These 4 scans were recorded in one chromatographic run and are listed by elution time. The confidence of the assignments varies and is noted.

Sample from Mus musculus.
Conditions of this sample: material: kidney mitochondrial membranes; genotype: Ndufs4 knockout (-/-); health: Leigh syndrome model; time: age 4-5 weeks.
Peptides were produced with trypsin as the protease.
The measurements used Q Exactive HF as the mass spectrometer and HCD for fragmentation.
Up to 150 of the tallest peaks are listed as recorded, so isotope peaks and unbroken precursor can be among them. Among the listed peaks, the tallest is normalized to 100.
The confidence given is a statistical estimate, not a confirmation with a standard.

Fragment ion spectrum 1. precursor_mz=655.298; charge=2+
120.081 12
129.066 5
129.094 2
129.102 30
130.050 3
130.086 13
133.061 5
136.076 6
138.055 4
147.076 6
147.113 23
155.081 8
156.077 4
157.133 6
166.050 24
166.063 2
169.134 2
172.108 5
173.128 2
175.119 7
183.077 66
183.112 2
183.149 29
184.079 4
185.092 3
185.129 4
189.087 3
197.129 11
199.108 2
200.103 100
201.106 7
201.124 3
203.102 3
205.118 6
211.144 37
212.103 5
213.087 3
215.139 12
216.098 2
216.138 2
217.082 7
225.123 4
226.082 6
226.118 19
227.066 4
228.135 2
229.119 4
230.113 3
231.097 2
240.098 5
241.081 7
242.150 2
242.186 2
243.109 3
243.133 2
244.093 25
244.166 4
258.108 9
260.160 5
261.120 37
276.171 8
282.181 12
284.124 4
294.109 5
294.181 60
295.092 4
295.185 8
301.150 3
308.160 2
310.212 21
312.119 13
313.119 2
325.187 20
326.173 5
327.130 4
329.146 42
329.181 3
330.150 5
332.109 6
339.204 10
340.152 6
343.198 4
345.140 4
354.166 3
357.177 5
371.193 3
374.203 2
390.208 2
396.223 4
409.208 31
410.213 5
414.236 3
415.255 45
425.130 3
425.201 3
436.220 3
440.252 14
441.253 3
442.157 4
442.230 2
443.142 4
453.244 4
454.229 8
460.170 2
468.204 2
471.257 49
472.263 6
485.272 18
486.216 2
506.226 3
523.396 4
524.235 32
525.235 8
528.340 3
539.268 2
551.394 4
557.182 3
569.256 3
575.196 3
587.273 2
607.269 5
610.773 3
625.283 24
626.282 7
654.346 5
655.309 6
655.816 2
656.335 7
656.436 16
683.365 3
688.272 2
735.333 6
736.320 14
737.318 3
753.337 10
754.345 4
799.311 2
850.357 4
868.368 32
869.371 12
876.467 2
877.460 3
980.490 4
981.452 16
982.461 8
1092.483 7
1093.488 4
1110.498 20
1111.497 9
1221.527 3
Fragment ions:
- y1, 147.113
- y2, 294.181
- y3, 409.208
- y4, 524.235
- y5, 625.283
- y6, 753.337
- y7, 868.368
- y8, 981.452
- y9, 1110.498
- b2, 200.103
- b3, 329.146
- b4, 442.230
- y1-H2O, 129.102
- y1-NH3, 130.086
- y2-H2O, 276.171
- y4-H2O, 506.226
- y5-H2O, 607.269
- y6-H2O, 735.333
- y6-NH3, 736.320
- y7-H2O, 850.357
- y9-H2O, 1092.483
- y10-NH3, 1221.527
- y10-H2O 2+, 610.773
- b2-NH3, 183.077
- b3-NH3, 312.119
- b4-NH3, 425.201
- a2, 172.108
- a3, 301.150
- a4, 414.236
- int. TN[+0.9840]-CO, 189.087
- int. ID-CO, 201.124
- int. QT-H2O, 212.103
- int. EI-CO, 215.139
- int. DQ-CO, 216.098
- int. TN[+0.9840], 217.082
- int. EI-H2O, 225.123
- int. ID, 229.119
- int. QT, 230.113
- int. QE-H2O, 240.098
- int. EI, 243.133
- int. DQ, 244.093
- int. QE, 258.108
- int. DQT-H2O, 327.130
- int. TN[+0.9840]D, 332.109
- int. DQT, 345.140
- int. IDQ, 357.177
- int. QEI, 371.193
- int. DQTN[+0.9840], 460.170
- int. QEID, 486.216
- immonium F, 120.081
- b2-NH3 M+1, 184.079
- b2 M+1, 201.106
- y2 M+1, 295.185
- b3-NH3 M+1, 313.119
- b3 M+1, 330.150
- y3 M+1, 410.213
- y4 M+1, 525.235
- y5 M+1, 626.282
- y6-NH3 M+1, 737.318
- y6 M+1, 754.345
- y7 M+1, 869.371
- y8 M+1, 982.461
- y9-H2O M+1, 1093.488
- y9 M+1, 1111.497
Likeliest peptide: AQEIDQTN[+0.9840]DFK 99%
Calculated mass: 1308.5834 Da
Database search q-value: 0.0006
Species: Mus musculus

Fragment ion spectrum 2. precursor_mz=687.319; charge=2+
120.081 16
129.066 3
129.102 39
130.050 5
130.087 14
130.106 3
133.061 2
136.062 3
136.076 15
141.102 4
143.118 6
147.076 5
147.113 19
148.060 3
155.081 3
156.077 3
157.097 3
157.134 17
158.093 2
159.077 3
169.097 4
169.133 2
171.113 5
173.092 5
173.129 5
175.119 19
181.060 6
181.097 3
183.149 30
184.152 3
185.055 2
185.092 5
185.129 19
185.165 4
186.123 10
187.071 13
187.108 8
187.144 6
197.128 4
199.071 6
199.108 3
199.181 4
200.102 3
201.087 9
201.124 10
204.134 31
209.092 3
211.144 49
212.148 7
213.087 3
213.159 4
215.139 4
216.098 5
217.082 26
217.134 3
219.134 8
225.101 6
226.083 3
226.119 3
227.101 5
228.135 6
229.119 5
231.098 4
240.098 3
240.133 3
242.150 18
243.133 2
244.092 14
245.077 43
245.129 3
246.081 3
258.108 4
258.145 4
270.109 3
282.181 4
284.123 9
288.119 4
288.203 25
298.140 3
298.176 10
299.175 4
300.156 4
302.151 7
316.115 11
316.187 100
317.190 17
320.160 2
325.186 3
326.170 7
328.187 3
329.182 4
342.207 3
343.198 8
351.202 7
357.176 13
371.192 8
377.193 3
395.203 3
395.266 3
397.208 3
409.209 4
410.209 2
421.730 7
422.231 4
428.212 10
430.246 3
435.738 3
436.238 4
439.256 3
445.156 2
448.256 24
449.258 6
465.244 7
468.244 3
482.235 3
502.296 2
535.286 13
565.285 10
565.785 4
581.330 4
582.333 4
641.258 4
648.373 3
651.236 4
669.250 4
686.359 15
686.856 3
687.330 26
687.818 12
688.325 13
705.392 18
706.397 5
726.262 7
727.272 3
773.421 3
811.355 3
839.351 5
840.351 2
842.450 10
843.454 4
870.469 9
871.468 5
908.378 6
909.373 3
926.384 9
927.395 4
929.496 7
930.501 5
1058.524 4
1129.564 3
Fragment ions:
- y1, 147.113
- y2, 204.134
- y3, 351.202
- y4, 448.256
- y5, 535.286
- y6, 648.373
- y7, 705.392
- y8, 842.450
- y8 2+, 421.730
- y9 2+, 465.244
- y10, 1058.524
- y11, 1129.564
- y11 2+, 565.285
- b2, 245.077
- b3, 316.115
- b4, 445.156
- b6, 669.250
- b7, 726.262
- b8, 839.351
- b9, 926.384
- y1-H2O, 129.102
- y1-NH3, 130.087
- y2-H2O, 186.123
- y2-NH3, 187.108
- y4-H2O, 430.246
- b6-H2O, 651.236
- b9-H2O, 908.378
- a2, 217.082
- a3, 288.119
- a8, 811.355
- int. GLS-H2O, 240.133
- int. GLS, 258.145
- int. LSP, 298.176
- int. PFG, 302.151
- int. SHGL, 395.203
- immonium F, 120.081
- y1-H2O M+1, 130.106
- b2 M+1, 246.081
- y8 2+ M+1, 422.231
- y4 M+1, 449.258
- y11 2+ M+1, 565.785
- y7 M+1, 706.397
- b8 M+1, 840.351
- y8 M+1, 843.454
- b9 M+1, 927.395
Likeliest peptide: DEAESHGLSPFGK 99%
Calculated mass: 1372.6259 Da
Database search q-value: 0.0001
Species: Mus musculus

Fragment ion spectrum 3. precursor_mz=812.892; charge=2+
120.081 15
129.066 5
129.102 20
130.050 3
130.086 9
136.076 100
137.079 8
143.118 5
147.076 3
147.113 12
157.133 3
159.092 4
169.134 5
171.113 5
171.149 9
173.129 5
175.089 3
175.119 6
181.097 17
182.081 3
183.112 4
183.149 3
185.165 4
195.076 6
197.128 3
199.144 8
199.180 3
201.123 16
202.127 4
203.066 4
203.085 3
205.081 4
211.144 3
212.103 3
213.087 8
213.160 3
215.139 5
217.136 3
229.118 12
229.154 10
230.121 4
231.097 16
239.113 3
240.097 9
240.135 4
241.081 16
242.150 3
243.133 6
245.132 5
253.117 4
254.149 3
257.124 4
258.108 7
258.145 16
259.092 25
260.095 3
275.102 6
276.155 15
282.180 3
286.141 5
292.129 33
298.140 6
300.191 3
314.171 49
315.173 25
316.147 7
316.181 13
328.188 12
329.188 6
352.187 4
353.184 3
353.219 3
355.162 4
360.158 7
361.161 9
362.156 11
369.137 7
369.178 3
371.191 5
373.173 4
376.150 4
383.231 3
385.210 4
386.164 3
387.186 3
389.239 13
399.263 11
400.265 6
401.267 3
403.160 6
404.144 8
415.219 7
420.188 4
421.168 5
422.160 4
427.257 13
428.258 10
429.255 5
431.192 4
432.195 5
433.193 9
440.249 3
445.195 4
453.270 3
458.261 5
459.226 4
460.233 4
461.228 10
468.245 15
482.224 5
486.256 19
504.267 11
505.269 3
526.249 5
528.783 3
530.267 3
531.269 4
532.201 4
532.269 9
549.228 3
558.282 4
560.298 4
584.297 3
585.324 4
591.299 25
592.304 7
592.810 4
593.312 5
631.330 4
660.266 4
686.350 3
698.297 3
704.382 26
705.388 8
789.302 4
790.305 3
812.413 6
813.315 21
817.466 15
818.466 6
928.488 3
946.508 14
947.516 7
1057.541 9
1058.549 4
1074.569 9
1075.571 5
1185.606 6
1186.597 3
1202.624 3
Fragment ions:
- y1, 147.113
- y2, 276.155
- y3, 389.239
- y4, 504.267
- y5, 591.299
- y6, 704.382
- y7, 817.466
- y8, 946.508
- y9, 1074.569
- y10, 1202.624
- b2, 259.092
- b3, 422.160
- y1-H2O, 129.102
- y1-NH3, 130.086
- y2-H2O, 258.145
- y4-H2O, 486.256
- y9-NH3, 1057.541
- y9-H2O 2+, 528.783
- y10-NH3, 1185.606
- b2-H2O, 241.081
- b3-H2O, 404.144
- b4-H2O, 532.201
- b5-H2O, 660.266
- b6-H2O, 789.302
- a2, 231.097
- int. QEI-H2O, 353.184
- int. QEI, 371.191
- int. QQE, 386.164
- int. EYQ-H2O, 403.160
- int. YQQ, 420.188
- int. EYQ, 421.168
- int. SDIE, 445.195
- int. EYQQ, 549.228
- immonium Y, 136.076
- immonium Y M+1, 137.079
- b2 M+1, 260.095
- y4 M+1, 505.269
- y5 M+1, 592.304
- y5 M+2, 593.312
- y6 M+1, 705.388
- b6-H2O M+1, 790.305
- y7 M+1, 818.466
- y8 M+1, 947.516
- y9-NH3 M+1, 1058.549
- y9 M+1, 1075.571
Likeliest peptide: EEYQQEILSDIEK as its M+1 isotope 99%
Calculated mass: 1622.7675 Da
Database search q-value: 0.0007
Species: Mus musculus

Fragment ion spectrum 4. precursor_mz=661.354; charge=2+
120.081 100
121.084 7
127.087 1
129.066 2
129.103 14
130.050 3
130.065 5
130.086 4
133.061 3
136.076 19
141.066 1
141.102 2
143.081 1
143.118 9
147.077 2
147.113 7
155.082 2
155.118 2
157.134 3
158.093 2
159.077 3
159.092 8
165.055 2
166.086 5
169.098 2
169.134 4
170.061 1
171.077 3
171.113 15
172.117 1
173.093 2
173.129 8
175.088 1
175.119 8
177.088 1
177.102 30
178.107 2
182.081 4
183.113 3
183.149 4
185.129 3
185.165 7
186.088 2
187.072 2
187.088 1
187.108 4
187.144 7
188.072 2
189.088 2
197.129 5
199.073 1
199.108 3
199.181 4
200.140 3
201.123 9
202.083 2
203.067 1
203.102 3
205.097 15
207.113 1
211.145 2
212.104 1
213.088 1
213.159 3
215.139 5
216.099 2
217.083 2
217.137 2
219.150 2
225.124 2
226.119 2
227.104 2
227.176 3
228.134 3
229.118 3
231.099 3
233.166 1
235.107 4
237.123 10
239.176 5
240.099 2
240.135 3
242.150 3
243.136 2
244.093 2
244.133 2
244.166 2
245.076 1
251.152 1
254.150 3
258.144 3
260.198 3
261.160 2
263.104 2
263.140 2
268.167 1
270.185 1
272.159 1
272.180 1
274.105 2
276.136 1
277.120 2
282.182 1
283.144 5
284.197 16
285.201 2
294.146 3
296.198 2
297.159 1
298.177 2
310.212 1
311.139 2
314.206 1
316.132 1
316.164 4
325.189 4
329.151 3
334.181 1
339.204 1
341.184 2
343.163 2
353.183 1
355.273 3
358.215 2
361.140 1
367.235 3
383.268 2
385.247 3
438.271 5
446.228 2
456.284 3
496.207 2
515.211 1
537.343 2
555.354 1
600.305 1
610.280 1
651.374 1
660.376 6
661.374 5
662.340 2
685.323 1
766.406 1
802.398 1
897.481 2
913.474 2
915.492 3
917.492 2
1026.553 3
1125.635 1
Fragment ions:
- y2, 237.123
- y3, 294.146
- b2, 171.113
- b3, 284.197
- b4, 383.268
- b6, 555.354
- b10, 915.492
- y3-H2O, 276.136
- b6-H2O, 537.343
- b10-H2O, 897.481
- a2, 143.118
- a4, 355.273
- int. GIG, 228.134
- int. VTA-H2O, 254.150
- int. VTA, 272.159
- int. TDG, 274.105
- int. LVT-H2O, 296.198
- int. LVT, 314.206
- int. DGIG, 343.163
- int. ALVT, 385.247
- immonium F, 120.081
- immonium F M+1, 121.084
- b2 M+1, 172.117
- b3 M+1, 285.201
Likeliest peptide: VALVTASTDGIGFA 65%